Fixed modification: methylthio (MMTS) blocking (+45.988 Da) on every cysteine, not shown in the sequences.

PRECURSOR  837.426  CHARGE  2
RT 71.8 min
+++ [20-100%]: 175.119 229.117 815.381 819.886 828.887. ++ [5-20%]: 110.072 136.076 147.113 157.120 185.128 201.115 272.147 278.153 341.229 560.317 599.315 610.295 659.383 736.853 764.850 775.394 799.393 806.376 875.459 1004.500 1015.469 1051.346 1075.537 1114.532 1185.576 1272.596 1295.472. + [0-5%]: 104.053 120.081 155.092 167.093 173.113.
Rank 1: ALREEAESEVASLNR
ID confidence: 99%
PTMs: none | Monoisotopic mass: 1672.8380 Da | Intensity explained: 35% | Backbone bonds with an ion: 10 of 14 | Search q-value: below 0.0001
Matched peaks:
m/z 175.12: y1
m/z 560.32: y5
m/z 659.38: y6
m/z 875.46: y8
m/z 1004.50: y9
m/z 1075.54: y10
m/z 185.13: b2
m/z 341.23: b3
m/z 599.32: b5
m/z 799.39: b7
m/z 1015.47: b9
m/z 1114.53: b10
m/z 1185.58: b11
m/z 1272.60: b12
m/z 736.85: y13-NH3^2+

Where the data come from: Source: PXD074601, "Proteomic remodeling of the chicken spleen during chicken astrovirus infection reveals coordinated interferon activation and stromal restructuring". The sample under study is from Gallus gallus. Spleen homogenized in SDS buffer, FASP digestion with trypsin/LysC after TCEP reduction and MMTS alkylation; nanoAcquity UPLC RP-18 160 min gradient, Q Exactive, data-dependent top-12 MS/MS, label-free quantification. Sample conditions: strain: specific-pathogen-free White Leghorn; material: spleen; time: 4 days post-infection. Protein digestion was performed with trypsin. Data acquired on Q Exactive.